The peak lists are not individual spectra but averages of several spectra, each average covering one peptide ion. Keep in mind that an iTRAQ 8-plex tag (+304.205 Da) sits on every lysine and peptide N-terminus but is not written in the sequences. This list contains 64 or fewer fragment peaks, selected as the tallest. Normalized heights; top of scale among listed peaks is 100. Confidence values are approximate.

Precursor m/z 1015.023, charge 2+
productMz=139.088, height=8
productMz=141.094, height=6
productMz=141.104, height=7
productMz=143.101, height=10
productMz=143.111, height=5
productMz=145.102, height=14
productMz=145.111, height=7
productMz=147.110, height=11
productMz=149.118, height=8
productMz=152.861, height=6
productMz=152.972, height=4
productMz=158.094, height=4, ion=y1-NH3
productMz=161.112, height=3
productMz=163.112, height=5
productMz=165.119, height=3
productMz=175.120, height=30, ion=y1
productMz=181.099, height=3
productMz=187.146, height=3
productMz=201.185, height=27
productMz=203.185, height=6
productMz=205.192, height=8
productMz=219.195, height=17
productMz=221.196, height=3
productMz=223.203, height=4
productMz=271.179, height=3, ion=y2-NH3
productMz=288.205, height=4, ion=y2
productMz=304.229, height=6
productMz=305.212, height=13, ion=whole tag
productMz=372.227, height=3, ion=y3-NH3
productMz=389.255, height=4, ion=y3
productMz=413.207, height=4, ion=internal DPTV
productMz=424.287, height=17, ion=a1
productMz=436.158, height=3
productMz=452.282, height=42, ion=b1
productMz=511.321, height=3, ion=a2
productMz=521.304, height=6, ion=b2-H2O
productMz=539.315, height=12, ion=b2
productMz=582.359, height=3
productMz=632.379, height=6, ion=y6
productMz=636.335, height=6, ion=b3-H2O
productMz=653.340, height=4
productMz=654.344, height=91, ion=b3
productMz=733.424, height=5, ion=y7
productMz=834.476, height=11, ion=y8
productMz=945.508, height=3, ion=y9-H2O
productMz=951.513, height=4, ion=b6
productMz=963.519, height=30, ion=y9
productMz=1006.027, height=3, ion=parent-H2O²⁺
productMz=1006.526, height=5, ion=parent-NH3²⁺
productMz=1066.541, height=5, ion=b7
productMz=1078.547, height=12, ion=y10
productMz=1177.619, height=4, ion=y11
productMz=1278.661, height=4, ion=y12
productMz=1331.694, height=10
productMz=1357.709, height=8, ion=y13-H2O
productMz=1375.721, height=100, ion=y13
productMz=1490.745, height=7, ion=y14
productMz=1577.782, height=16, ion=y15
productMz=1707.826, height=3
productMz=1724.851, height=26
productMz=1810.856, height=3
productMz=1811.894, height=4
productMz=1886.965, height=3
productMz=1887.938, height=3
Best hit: FSDPTVDETTGSVTLR [0.99]
PTMs: only the fixed ones
Chemical formula: C80[13C]7H141N22[15N]O32
Bonds covered: 13 of 15
Protein: Multidrug resistance protein MdtE (mdtE, P37636)
Species: Escherichia coli

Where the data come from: Taxonomy: Escherichia coli. Fragmentation: HCD.